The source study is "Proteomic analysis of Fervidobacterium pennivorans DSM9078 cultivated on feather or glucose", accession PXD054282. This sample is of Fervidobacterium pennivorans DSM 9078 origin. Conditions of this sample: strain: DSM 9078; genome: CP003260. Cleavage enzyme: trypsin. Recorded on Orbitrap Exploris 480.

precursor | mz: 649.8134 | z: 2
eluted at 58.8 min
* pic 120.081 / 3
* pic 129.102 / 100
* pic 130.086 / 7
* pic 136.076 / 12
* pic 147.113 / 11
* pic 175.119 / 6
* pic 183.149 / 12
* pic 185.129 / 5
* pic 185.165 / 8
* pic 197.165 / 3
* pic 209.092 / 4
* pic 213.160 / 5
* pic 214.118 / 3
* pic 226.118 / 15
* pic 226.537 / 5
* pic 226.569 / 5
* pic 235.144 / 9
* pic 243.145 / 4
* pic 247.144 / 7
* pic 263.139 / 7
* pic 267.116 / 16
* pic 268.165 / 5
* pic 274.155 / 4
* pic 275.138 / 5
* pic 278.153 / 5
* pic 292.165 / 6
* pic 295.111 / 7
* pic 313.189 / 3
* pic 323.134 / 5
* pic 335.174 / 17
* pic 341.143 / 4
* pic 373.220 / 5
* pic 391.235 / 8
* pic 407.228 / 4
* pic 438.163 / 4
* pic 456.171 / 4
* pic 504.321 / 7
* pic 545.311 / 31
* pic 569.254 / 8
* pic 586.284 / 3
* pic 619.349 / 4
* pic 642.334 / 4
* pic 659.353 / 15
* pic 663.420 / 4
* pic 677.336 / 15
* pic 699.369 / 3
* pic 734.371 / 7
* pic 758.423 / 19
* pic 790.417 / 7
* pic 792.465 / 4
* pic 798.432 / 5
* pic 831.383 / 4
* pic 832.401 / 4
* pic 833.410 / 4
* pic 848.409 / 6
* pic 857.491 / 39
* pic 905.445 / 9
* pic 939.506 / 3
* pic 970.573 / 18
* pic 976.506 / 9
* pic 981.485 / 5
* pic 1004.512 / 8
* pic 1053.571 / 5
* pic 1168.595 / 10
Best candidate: MYVDLPQNYR (confidence 0.85)
PTMs: none | Intensity explained: 13% | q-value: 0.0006 | Observed mass: 1297.612 Da | Peptide ends: one end was not made by the enzyme | Order not fixed by the main ion series: M1-Y2, P6-Y9
Assigned peaks:
* pic 120.081 / 3 = ?
* pic 129.102 / 100 = ?
* pic 130.086 / 7 = ?
* pic 136.076 / 12 = imm(Y)
* pic 147.113 / 11 = ?
* pic 175.119 / 6 = y_1
* pic 183.149 / 12 = ?
* pic 185.129 / 5 = ?
* pic 185.165 / 8 = ?
* pic 197.165 / 3 = ?
* pic 209.092 / 4 = ?
* pic 213.160 / 5 = ?
* pic 214.118 / 3 = ?
* pic 226.118 / 15 = ?
* pic 226.537 / 5 = ?
* pic 226.569 / 5 = ?
* pic 235.144 / 9 = ?
* pic 243.145 / 4 = ?
* pic 247.144 / 7 = ?
* pic 263.139 / 7 = ?
* pic 267.116 / 16 = a_2
* pic 268.165 / 5 = ?
* pic 274.155 / 4 = ?
* pic 275.138 / 5 = ?
* pic 278.153 / 5 = ?
* pic 292.165 / 6 = ?
* pic 295.111 / 7 = b_2
* pic 313.189 / 3 = ?
* pic 323.134 / 5 = ?
* pic 335.174 / 17 = ?
* pic 341.143 / 4 = ?
* pic 373.220 / 5 = ?
* pic 391.235 / 8 = ?
* pic 407.228 / 4 = ?
* pic 438.163 / 4 = ?
* pic 456.171 / 4 = ?
* pic 504.321 / 7 = ?
* pic 545.311 / 31 = ?
* pic 569.254 / 8 = ?
* pic 586.284 / 3 = ?
* pic 619.349 / 4 = ?
* pic 642.334 / 4 = ?
* pic 659.353 / 15 = ?
* pic 663.420 / 4 = ?
* pic 677.336 / 15 = y_5
* pic 699.369 / 3 = ?
* pic 734.371 / 7 = ?
* pic 758.423 / 19 = ?
* pic 790.417 / 7 = y_6
* pic 792.465 / 4 = ?
* pic 798.432 / 5 = ?
* pic 831.383 / 4 = ?
* pic 832.401 / 4 = ?
* pic 833.410 / 4 = ?
* pic 848.409 / 6 = ?
* pic 857.491 / 39 = ?
* pic 905.445 / 9 = y_7
* pic 939.506 / 3 = ?
* pic 970.573 / 18 = ?
* pic 976.506 / 9 = ?
* pic 981.485 / 5 = ?
* pic 1004.512 / 8 = y_8
* pic 1053.571 / 5 = ?
* pic 1168.595 / 10 = ?